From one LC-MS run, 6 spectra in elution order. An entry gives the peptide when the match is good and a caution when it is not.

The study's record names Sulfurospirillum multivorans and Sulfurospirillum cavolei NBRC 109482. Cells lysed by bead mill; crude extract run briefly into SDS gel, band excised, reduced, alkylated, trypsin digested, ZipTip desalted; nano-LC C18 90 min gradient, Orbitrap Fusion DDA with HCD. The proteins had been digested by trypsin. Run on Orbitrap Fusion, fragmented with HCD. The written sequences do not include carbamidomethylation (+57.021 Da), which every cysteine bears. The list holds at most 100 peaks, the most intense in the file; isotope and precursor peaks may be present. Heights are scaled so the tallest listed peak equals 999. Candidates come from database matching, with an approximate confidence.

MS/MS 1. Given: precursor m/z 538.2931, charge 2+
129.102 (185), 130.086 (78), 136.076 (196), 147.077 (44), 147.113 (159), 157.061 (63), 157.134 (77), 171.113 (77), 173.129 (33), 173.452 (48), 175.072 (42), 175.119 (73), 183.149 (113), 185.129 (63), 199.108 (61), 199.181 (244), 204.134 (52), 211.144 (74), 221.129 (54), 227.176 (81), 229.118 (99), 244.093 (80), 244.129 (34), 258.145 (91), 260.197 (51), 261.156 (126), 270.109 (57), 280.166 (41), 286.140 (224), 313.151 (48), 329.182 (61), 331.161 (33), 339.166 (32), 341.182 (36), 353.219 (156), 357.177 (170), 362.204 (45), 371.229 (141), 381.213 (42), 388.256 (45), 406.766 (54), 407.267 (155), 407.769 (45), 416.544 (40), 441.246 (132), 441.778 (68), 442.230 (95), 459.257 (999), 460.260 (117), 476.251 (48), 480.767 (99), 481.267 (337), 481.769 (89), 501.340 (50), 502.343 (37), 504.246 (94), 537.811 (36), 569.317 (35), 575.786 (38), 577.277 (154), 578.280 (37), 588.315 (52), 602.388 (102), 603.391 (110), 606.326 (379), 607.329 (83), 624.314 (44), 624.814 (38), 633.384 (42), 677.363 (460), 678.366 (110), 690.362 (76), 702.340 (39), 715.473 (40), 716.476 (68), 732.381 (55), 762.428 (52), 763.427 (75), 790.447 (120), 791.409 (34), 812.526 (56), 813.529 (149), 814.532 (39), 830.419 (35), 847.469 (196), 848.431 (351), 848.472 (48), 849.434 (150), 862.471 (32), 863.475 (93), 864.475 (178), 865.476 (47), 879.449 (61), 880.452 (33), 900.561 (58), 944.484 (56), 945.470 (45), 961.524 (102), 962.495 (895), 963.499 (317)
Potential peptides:
#1 IN(+0.98)GLAFPTNK | 0.99
Fragment assignments: 459.26 is y4, 962.50 is y9, 677.36 is y6, 606.33 is y5, 963.50 is y9 isotope, 286.14 is b3, 847.47 is y8, 129.10 is y1-18, 357.18 is internal N(+0.98)GLA, 147.11 is y1, 441.25 is y4-18, 261.16 is y2, 790.45 is y7, 460.26 is y4 isotope, 678.37 is y6 isotope, 229.12 is b2, 442.23 is y4-17, 258.15 is a3, 607.33 is y5 isotope, 130.09 is y1-17, 171.11 is internal GL, 157.13 is internal LA-28, 185.13 is internal LA, 199.11 is internal PT, 944.48 is y9-18, 588.32 is y5-18, 848.47 is y8 isotope, 313.15 is internal PTN, 362.20 is y3, 945.47 is y9-17, 381.21 is b4-18, 244.13 is y2-17

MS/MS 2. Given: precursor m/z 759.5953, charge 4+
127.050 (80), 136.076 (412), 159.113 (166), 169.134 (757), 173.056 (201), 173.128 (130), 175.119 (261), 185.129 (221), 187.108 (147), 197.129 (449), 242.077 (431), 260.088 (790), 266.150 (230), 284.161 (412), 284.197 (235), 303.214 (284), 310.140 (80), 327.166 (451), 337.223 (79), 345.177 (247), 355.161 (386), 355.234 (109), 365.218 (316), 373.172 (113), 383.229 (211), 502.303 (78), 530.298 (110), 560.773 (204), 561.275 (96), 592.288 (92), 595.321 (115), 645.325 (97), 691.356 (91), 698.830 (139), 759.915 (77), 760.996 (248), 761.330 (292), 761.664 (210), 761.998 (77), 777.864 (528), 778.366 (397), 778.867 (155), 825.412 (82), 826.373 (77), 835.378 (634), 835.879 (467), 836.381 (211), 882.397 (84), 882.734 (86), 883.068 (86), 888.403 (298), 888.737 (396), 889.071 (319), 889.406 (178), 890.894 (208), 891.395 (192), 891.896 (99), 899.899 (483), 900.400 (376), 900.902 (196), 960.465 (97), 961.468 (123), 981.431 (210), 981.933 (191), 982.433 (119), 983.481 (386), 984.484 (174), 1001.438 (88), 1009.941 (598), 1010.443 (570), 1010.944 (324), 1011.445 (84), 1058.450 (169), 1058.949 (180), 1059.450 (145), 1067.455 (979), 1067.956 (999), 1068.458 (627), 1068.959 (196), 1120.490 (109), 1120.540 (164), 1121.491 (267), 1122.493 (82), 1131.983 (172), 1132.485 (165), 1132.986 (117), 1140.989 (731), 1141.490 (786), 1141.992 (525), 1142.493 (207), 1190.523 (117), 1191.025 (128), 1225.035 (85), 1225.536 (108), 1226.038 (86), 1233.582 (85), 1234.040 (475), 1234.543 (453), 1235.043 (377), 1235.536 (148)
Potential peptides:
#1 GDSLPVSVFN(+0.98)GYEDGTFEHGTTEYEKR | 0.99
Fragment assignments: 1067.96 is y18^2 isotope, 1067.46 is y18^2, 260.09 is b3, 1141.49 is y19^2 isotope, 169.13 is internal PV-28, 1140.99 is y19^2, 835.38 is y14^2, 1068.46 is y18^2 2nd isotope, 1009.94 is y17^2, 1010.44 is y17^2 isotope, 777.86 is y13^2, 1141.99 is y19^2 2nd isotope, 899.90 is y15^2, 1234.04 is y21^2, 835.88 is y14^2 isotope, 1234.54 is y21^2 isotope, 197.13 is internal PV, 242.08 is b3-18, 284.16 is internal PVS, 136.08 is imm(Y), 778.37 is y13^2 isotope, 888.74 is y23^3 isotope, 355.16 is b4-18, 983.48 is y8, 1235.04 is y21^2 2nd isotope, 900.40 is y15^2 isotope, 1010.94 is y17^2 2nd isotope, 889.07 is y23^3 2nd isotope, 888.40 is y23^3, 303.21 is y2, 175.12 is y1, 345.18 is a4, 266.15 is internal PVS-18, 836.38 is y14^2 2nd isotope, 383.23 is internal PVSV, 981.43 is y16^2, 890.89 is y15-18^2, 1142.49 is y19^2 3rd isotope, 560.77 is y9^2, 173.06 is b2, 1068.96 is y18^2 3rd isotope, 900.90 is y15^2 2nd isotope, 891.40 is y15-18^2 isotope, 981.93 is y16^2 isotope, 1058.95 is y18-18^2 isotope, 889.41 is y23^3 3rd isotope, 984.48 is y8 isotope, 1131.98 is y19-18^2, 1058.45 is y18-18^2, 159.11 is internal VS-28, 1132.49 is y19-18^2 isotope, 1120.54 is y9, 778.87 is y13^2 2nd isotope, 1235.54 is y21^2 3rd isotope, 187.11 is internal VS, 1059.45 is y18-18^2 2nd isotope, 698.83 is y11^2, 1191.03 is y20^2 isotope, 982.43 is y16^2 2nd isotope, 1190.52 is y20^2, 1132.99 is y19-18^2 2nd isotope, 595.32 is y4, 373.17 is b4, 530.30 is internal PVSVF, 1225.54 is y21-18^2 isotope, 891.90 is y15-18^2 2nd isotope, 645.33 is internal PVSVFN(+0.98), 561.28 is y9^2 isotope, 1226.04 is y21-18^2 2nd isotope, 1225.04 is y21-18^2, 1011.45 is y17^2 3rd isotope, 825.41 is y6, 826.37 is y14-18^2

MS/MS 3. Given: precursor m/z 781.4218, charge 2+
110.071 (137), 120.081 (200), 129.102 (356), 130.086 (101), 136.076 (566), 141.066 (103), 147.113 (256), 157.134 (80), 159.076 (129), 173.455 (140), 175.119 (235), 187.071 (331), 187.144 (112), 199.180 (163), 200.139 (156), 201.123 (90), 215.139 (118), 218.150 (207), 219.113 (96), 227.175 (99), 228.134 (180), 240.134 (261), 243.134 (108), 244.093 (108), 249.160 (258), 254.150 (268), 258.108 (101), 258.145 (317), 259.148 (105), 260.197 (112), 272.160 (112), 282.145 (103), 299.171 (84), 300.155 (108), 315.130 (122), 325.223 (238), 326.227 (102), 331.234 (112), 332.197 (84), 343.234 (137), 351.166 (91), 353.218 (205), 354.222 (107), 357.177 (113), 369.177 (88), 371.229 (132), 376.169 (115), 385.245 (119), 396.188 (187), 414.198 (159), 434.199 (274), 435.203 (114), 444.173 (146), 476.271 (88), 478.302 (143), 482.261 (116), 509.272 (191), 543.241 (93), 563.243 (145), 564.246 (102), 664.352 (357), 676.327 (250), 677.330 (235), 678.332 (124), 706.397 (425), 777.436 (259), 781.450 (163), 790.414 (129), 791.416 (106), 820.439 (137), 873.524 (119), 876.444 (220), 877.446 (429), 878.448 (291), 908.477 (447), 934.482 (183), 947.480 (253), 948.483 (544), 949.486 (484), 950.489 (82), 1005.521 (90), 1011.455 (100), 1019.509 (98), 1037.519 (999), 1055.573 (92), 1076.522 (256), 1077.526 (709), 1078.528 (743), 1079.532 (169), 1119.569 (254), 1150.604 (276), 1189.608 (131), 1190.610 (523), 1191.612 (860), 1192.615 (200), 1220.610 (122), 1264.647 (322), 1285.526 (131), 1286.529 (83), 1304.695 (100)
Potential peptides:
#1 VGTILEASILEGSDR at M+2 | 0.99
Fragment assignments: 1191.61 is y11 2nd isotope, 1078.53 is y10 2nd isotope, 1077.53 is y10 isotope, 948.48 is y9 isotope, 1190.61 is y11 isotope, 949.49 is y9 2nd isotope, 877.45 is y8 isotope, 129.10 is a2, 258.15 is b3, 878.45 is y8 2nd isotope, 434.20 is y4, 240.13 is b3-18, 1076.52 is y10, 947.48 is y9, 676.33 is y6, 677.33 is y6 isotope, 175.12 is y1, 876.44 is y8, 353.22 is b4-18, 1192.62 is y11 3rd isotope, 1079.53 is y10 3rd isotope, 563.24 is y5, 343.23 is a4, 371.23 is b4, 1189.61 is y11, 678.33 is y6 2nd isotope, 435.20 is y4 isotope, 354.22 is b4-18 isotope, 259.15 is b3 isotope, 564.25 is y5 isotope, 950.49 is y9 3rd isotope

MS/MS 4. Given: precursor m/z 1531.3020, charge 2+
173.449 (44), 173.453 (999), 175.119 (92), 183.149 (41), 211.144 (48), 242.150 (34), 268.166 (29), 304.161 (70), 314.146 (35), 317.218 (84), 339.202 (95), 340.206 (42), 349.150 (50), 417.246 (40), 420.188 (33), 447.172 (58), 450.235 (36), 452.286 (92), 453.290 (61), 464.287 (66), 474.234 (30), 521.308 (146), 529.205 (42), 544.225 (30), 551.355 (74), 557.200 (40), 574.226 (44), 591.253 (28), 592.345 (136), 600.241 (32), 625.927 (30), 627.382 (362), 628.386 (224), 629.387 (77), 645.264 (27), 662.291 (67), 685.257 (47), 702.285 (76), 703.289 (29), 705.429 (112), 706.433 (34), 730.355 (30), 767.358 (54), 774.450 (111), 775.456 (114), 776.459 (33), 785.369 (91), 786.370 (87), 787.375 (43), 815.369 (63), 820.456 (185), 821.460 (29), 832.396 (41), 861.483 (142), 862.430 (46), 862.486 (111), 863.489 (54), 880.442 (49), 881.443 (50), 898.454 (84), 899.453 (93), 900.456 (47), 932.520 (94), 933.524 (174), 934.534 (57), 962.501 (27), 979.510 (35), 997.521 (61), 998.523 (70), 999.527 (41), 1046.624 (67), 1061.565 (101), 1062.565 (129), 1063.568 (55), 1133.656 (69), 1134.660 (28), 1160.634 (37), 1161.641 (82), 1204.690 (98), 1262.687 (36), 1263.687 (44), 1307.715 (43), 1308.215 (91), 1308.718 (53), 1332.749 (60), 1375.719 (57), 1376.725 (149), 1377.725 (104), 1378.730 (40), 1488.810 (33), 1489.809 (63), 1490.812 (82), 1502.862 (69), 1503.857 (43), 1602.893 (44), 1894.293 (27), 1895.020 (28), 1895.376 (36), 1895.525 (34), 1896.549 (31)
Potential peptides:
#1 TTDEPLGALVGGNTMLINTVEASFPLIER at M+3 | 0.90
#2 TTDEPLGALVGGNTMLIN(+0.98)TVEASFPLIER at M+2 | 0.05
The extra dalton could be deamidation or an isotope peak.
Fragment assignments (best match): 627.38 is y5, 628.39 is y5 isotope, 933.52 is y8 isotope, 1376.73 is y12 isotope, 861.48 is y7, 1062.57 is y9 isotope, 775.46 is y6 isotope, 774.45 is y6, 862.49 is y7 isotope, 1377.73 is y12 2nd isotope, 1061.57 is y9, 339.20 is internal PLGA, 932.52 is y8, 899.45 is b9 isotope, 175.12 is y1, 452.29 is internal PLGAL, 785.37 is b8, 786.37 is b8 isotope, 898.45 is b9, 1161.64 is y10 isotope, 1490.81 is y13 2nd isotope, 629.39 is y5 2nd isotope, 551.36 is internal PLGALV, 998.52 is b10 isotope, 304.16 is y2, 1489.81 is y13 isotope, 997.52 is b10, 447.17 is b4, 934.53 is y8 2nd isotope, 1375.72 is y12, 1063.57 is y9 2nd isotope, 767.36 is b8-18, 863.49 is y7 2nd isotope, 881.44 is b9-18 isotope, 880.44 is b9-18, 900.46 is b9 2nd isotope, 787.38 is b8 2nd isotope, 340.21 is internal PLGA isotope, 999.53 is b10 2nd isotope, 1378.73 is y12 3rd isotope, 417.25 is y3, 1160.63 is y10, 979.51 is b10-18, 242.15 is internal LGA, 776.46 is y6 2nd isotope, 1488.81 is y13, 544.23 is b5, 268.17 is internal PLG

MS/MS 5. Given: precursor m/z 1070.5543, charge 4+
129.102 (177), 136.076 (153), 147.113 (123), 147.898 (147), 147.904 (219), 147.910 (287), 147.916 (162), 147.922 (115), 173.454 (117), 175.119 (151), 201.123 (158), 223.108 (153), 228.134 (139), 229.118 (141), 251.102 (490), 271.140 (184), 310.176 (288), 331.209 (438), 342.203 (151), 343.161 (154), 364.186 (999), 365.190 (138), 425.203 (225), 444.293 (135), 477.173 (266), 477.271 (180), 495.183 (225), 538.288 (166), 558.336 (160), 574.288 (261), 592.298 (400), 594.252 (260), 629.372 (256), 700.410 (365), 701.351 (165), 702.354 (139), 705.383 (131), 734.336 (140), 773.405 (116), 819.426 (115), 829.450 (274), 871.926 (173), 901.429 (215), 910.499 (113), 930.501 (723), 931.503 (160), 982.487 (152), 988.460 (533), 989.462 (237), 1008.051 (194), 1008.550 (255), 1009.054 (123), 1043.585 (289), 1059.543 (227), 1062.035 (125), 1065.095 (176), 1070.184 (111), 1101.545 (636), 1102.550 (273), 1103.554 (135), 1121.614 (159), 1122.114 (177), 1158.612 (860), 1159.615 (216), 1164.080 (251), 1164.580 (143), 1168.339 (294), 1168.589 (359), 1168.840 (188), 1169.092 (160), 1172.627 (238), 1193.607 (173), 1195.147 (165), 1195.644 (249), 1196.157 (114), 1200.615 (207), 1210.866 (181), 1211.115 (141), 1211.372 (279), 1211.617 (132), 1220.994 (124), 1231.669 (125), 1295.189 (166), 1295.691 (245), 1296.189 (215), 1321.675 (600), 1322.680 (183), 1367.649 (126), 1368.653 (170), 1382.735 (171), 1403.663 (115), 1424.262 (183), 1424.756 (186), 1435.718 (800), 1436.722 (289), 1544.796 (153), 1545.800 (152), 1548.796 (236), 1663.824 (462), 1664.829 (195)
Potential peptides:
#1 LSSKEEVTNTN(+0.98)GAVGTVEAFNLATADVIQSLATWINEVRK at M+2 | 0.50
#2 LSSKEEVTN(+0.98)TNGAVGTVEAFNLATADVIQSLATWINEVRK at M+2 | 0.05
Fragment assignments (best match): 930.50 is y25^3, 1008.55 is y18^2 isotope, 1195.64 is y21^2 isotope, 1295.69 is y23^2 isotope, 1296.19 is y23^2 2nd isotope, 1008.05 is y18^2, 1122.11 is y20^2 isotope, 129.10 is y1-18, 1295.19 is y23^2, 1195.15 is y21^2, 1121.61 is y20^2, 201.12 is b2, 147.11 is y1, 1009.05 is y18^2 2nd isotope, 773.41 is b7

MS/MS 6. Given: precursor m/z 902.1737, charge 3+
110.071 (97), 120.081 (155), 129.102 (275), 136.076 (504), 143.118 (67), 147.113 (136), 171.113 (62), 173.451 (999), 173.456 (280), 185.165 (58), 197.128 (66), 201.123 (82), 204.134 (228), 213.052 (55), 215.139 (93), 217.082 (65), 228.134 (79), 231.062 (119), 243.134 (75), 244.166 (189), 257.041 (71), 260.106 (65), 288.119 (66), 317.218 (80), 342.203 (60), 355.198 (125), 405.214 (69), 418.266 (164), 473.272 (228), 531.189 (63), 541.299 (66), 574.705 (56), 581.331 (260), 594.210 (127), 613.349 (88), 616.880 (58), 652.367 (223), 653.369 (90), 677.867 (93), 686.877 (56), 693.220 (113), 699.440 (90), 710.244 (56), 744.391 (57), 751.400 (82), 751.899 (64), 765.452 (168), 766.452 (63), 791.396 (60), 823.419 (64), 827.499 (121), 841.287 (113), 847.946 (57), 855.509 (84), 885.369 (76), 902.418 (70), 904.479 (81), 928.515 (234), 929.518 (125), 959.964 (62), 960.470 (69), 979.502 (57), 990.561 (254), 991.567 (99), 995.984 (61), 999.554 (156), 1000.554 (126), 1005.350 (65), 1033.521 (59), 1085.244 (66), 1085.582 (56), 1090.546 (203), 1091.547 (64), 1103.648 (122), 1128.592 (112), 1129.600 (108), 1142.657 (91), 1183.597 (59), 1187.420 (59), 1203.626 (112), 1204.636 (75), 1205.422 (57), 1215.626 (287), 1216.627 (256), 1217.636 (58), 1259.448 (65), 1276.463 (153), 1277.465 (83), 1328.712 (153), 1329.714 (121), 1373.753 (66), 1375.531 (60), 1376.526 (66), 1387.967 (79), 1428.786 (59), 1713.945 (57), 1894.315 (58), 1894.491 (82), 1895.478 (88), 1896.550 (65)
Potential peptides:
#1 FPLRVELSSLTEEVLYQILTQPK at M+1 | 0.99
Fragment assignments: 136.08 is imm(Y), 129.10 is y1-18, 990.56 is y8, 473.27 is y4, 244.17 is y2, 120.08 is imm(F), 147.11 is y1, 355.20 is y3-17, 1103.65 is y9, 827.50 is y7, 991.57 is y8 isotope, 677.87 is b12-18^2, 1142.66 is b10, 699.44 is y6, 613.35 is b11-18^2, 855.51 is b7, 751.40 is b13^2, 228.13 is y4-18^2, 405.21 is internal LYQ, 751.90 is b13^2 isotope, 342.20 is internal VEL, 1713.95 is b15, 686.88 is b12^2